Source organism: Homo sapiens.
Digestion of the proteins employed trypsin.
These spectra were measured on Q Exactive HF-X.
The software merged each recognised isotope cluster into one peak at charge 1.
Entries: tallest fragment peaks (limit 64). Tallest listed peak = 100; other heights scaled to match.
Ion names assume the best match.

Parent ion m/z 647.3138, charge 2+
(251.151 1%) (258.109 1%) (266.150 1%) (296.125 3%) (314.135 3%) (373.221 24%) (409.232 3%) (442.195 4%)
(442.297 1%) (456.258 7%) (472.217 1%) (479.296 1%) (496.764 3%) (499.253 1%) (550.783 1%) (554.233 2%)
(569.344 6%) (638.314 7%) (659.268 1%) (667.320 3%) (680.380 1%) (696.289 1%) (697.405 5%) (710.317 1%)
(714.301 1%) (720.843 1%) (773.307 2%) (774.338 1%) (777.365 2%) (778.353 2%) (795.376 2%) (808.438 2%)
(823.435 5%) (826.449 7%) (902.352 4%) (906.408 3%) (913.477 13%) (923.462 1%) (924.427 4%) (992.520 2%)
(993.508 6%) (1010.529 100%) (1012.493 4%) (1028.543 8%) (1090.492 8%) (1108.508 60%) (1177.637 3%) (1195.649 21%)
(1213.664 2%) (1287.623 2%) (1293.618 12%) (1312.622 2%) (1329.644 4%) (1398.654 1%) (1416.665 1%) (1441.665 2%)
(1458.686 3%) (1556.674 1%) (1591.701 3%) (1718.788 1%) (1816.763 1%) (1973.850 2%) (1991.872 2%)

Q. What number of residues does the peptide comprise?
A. Number of residues: 11.

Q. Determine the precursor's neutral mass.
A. Taking the proton mass 1.00728 off the m/z and then multiplying by 2 gives 1292.613 Da.

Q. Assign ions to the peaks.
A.
- int(EQ), 258.109
- b3-NH3, 266.150
- int(PSE-H2O), 296.125
- int(PSE), 314.135
- y3, 373.221
- int(PSEQ), 442.195
- y4-H3PO4, 456.258
- b5, 499.253
- y4, 554.233
- y5-H3PO4, 569.344
- p-H2O++, 638.314
- y5, 667.320
- y6-H3PO4, 697.405
- y6-H2O, 777.365
- y6-NH3, 778.353
- y6, 795.376
- b8-H3PO4, 823.435
- y7-H3PO4, 826.449
- y7-H2O, 906.408
- y8-H3PO4, 913.477
- y7, 924.427
- y9-H3PO4, 1010.529
- y9-H2O, 1090.492
- y9, 1108.508
- p, 1293.618

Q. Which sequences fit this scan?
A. GKPSEQLT[+79.9663]PTR [0.99]

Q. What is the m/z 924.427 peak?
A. m/z 924.427 is y7: the last 7 residues (EQLTPTR), charge 1+.

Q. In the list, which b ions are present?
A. b5.